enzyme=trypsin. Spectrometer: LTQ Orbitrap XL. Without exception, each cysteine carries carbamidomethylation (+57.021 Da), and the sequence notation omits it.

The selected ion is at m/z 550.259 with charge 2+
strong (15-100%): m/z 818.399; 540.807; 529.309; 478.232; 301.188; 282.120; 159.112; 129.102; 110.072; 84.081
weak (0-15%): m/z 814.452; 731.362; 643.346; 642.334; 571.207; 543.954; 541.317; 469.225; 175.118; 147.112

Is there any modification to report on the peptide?
No modification to report.

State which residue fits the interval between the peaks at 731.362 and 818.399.
Observed difference: 87.037. Matching residue: serine (S). Residue mass: 87.032.

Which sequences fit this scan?
SGHSSDPSLGR
Probability: 99%

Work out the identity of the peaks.
110.07 [immonium H], 175.12 [y1], 282.12 [b3], 469.23 [y9-H2O++], 478.23 [y9++], 529.31 [y5], 571.21 [b6], 731.36 [y7], 818.40 [y8]

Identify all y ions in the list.
y1, y5, y7, y8 and y9.